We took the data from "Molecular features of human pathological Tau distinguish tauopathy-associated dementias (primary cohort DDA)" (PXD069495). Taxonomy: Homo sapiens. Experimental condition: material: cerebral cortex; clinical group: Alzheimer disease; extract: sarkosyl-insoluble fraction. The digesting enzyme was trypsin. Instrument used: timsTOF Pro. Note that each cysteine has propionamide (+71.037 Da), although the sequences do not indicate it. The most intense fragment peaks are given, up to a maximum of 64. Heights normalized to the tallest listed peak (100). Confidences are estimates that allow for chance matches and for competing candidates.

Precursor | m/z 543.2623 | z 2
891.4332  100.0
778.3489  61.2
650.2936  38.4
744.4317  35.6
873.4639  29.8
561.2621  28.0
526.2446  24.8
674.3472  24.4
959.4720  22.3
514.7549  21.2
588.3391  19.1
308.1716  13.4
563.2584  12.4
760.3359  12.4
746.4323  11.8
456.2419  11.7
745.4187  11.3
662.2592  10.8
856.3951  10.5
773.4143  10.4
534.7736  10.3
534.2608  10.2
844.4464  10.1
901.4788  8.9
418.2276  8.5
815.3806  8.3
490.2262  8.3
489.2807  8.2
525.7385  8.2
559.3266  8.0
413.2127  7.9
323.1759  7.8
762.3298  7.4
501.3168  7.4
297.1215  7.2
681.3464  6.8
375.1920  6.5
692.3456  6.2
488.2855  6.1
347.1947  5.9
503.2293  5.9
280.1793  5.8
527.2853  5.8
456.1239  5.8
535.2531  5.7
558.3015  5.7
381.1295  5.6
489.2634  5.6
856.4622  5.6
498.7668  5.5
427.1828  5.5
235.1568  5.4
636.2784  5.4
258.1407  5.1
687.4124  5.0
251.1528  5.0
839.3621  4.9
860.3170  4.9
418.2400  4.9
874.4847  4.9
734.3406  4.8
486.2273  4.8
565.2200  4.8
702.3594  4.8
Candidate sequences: {"GHLQSSWDR": "99%"}
Modifications: none
Chemical formula: C46H68N16O15
Precursor mass error: +4.6 ppm
Intensity explained: 35%
Source protein: Spectrin beta chain, erythrocytic (SPTB, P11277)
Protein positions: 1560-1568
Species: Homo sapiens
Neutral mass: 1084.510 Da
Order taken from the database: S6-R9
Matched peaks:
891.4332  y7
778.3489  y6
650.2936  y5
514.7549  y8(2+)
308.1716  b3
563.2584  y4
760.3359  y6-18
534.2608  p-18(2+)
280.1793  a3